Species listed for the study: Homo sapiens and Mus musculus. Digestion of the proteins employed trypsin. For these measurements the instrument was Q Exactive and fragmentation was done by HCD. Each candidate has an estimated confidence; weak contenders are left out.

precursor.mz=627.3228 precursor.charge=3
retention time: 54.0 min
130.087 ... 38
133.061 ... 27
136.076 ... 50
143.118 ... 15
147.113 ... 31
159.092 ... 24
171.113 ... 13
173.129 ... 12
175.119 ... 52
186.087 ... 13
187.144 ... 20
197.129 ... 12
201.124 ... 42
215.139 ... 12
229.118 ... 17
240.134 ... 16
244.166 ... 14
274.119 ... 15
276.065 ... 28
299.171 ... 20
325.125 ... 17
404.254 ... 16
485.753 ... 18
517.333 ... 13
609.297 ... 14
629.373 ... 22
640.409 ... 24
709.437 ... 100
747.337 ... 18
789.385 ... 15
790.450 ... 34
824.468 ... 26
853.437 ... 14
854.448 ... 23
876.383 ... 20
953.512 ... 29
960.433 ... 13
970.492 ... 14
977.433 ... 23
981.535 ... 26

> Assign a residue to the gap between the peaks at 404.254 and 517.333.
Difference 113.079, in line with leucine or isoleucine (L/I) (residue mass 113.084).

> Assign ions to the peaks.
m/z 147.113: y(1) +K
m/z 404.254: y(3) +KE
m/z 517.333: y(4) +I
m/z 790.450: y(6) +SW
m/z 747.337: b(6)
m/z 876.383: b(7) +E
m/z 977.433: b(8) +T
m/z 130.087: y(1)-17
m/z 159.092: Imm-W

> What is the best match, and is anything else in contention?
#1 FNRDVDETISWIKEK: 99%

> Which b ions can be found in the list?
b6, b7 and b8.

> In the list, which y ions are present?
y1, y3, y4 and y6.

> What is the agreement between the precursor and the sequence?
Against the calculated m/z of 627.3231, the error is -0.5 ppm.